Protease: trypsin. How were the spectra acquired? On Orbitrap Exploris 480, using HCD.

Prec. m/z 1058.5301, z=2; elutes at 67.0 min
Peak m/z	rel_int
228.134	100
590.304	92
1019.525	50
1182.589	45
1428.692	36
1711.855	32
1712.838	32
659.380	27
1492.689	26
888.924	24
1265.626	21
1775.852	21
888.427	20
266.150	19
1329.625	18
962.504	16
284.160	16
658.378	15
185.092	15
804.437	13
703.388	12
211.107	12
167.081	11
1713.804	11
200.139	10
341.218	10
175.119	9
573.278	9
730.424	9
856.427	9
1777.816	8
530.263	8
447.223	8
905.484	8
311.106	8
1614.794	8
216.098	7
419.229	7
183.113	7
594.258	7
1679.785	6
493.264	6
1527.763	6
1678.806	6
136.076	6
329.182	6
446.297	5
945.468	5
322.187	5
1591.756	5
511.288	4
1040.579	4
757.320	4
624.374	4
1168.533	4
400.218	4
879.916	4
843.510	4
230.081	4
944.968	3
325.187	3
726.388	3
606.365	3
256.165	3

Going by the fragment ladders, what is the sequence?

Precursor record: m/z 1058.5301 | charge 2+ | neutral mass 2115.046 Da.

y ions: C-terminus first, starting mass water plus a proton (19.018):
y1 175.119: +156.101 = R
y2 322.187: +147.068 = F
y? 590.304: +268.117 = possibly H + M (order not shown)
y? 703.388: +113.084 = L/I
y? 804.437: +101.049 = T
y? 905.484: +101.047 = T
y? 962.504: +57.020 = G
y? 1019.525: +57.021 = G
y? 1182.589: +163.064 = Y
y? 1329.625: +147.036 = M(+15.99)
y? 1492.689: +163.064 = Y
y? 1591.756: +99.067 = V
y? 1775.852: +184.096 = possibly P + S (order not shown)
Whole peptide (MH+) minus the last y ion: 340.20 = unidentified residues

We read the b series from the N-terminus, starting from a proton (1.007):
b2 228.134: +227.127 = possibly A + R, or L/I + N, or Q + V (order not shown)
b3 341.218: +113.084 = L/I
b? 624.374: +283.156 = unidentified residues

Combined: (227.127 Da)L(184.096 Da)VYM(ox)YGGTTL(268.117 Da)FR. These steps give only the mass of each gap. L = Leu or Ile.

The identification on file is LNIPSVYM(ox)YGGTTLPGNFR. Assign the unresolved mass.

The gap of 227.127 is LN, calculated 227.127.
The gap of 184.096 is PS, calculated 184.085.
The gap of 268.117 is PGN, calculated 268.117.
Total: 2115.046 Da calculated, 2115.046 Da from the precursor.

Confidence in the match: 99%
Assignments:
imm Y 136.076
PS-H2O internal 167.081
y1 175.119
PS internal 185.092
a2 200.139
b2-NH3 211.107
GGT internal 216.098
b2 228.134
PSV-H2O internal 266.150
PSV internal 284.160
YM(ox) internal 311.106
y2 322.187
NIP internal 325.187
b3 341.218
PSVY internal 447.223
y5-NH3 573.278
y5 590.304
PSVYM(ox) internal 594.258
b6-H2O 606.365
b6 624.374
y6 703.388
PSVYM(ox)Y internal 757.320
y7 804.437
y16-CH4SO 2+ 856.427
y16-NH3 2+ 879.916
y16 2+ 888.427
y16 2+ M+1 888.924
y8 905.484
y17 2+ 944.968
y17 2+ M+1 945.468
y9 962.504
y10 1019.525
y11 1182.589
y12-CH4SO 1265.626
y12 1329.625
y13-CH4SO 1428.692
y13 1492.689
y14-CH4SO 1527.763
y14 1591.756
y15-CH4SO 1614.794
y16 1775.852